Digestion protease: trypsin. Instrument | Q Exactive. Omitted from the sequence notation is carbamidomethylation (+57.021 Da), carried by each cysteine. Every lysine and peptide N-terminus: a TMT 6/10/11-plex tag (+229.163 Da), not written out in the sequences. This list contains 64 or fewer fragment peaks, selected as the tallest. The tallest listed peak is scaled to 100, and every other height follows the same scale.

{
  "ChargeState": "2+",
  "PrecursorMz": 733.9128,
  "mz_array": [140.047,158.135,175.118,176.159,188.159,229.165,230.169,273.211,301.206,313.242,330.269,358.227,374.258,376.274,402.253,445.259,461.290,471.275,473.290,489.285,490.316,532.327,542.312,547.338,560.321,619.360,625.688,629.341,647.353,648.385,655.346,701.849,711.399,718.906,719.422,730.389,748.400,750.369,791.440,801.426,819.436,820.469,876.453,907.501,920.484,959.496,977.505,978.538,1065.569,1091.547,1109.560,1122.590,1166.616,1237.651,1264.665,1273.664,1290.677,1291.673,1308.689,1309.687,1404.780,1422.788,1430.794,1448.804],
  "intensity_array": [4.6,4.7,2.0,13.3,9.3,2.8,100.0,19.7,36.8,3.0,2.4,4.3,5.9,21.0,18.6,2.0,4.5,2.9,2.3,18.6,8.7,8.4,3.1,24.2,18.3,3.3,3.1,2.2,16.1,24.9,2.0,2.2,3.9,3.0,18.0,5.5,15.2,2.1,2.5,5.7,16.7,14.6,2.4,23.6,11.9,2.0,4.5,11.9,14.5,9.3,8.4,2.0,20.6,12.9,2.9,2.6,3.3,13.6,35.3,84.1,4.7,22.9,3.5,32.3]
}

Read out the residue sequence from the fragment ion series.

The precursor m/z of 733.9128 at charge 2+ translates to a neutral mass of 1465.811 Da.

The y ladder begins at 19.018 (water plus a proton) and is read from the C-terminus:
y1 376.274: +357.256 = K(+229.16)
y2 490.316: +114.042 = N
y3 547.338: +57.022 = G
y4 648.385: +101.047 = T
y5 719.422: +71.037 = A
y6 820.469: +101.047 = T
y7 907.501: +87.032 = S
y8 978.538: +71.037 = A
y9 1065.569: +87.031 = S
y10 1166.616: +101.047 = T
From: last y ion; to: whole peptide (MH+); difference: 300.20 = A with the terminal +229.16

For the b series, read from the N-terminus and start from a proton (1.007):
b1 301.206: +300.199 = A with the terminal +229.16
b2 402.253: +101.047 = T
b3 489.285: +87.032 = S
b4 560.321: +71.036 = A
b5 647.353: +87.032 = S
b6 748.400: +101.047 = T
b7 819.436: +71.036 = A
b8 920.484: +101.048 = T
b9 977.505: +57.021 = G
b10 1091.547: +114.042 = N
MH+ - H2O - last b ion: 357.26 = K(+229.16)

Answer: the peptide is ATSASTATGNK, with calculated mass 1465.814 Da.

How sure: 99%
Marked peaks: 376.274 (y1 +K), 490.316 (y2 +N), 547.338 (y3 +G), 648.385 (y4 +T), 719.422 (y5 +A), 820.469 (y6 +T), 907.501 (y7 +S), 978.538 (y8 +A), 1065.569 (y9 +S), 1166.616 (y10 +T), 301.206 (b1 +A), 402.253 (b2 +T), 489.285 (b3 +S), 560.321 (b4 +A), 647.353 (b5 +S), 748.400 (b6 +T), 819.436 (b7 +A), 920.484 (b8 +T), 977.505 (b9 +G), 1091.547 (b10 +N), 473.290 (y2-NH3), 471.275 (b3-H2O), 542.312 (b4-H2O), 629.341 (b5-H2O), 730.389 (b6-H2O), 801.426 (b7-H2O), 959.496 (b9-H2O), 273.211 (a1), 374.258 (a2), 461.290 (a3), 532.327 (a4), 619.360 (a5), 791.440 (a7), 230.169 (cleaved tag)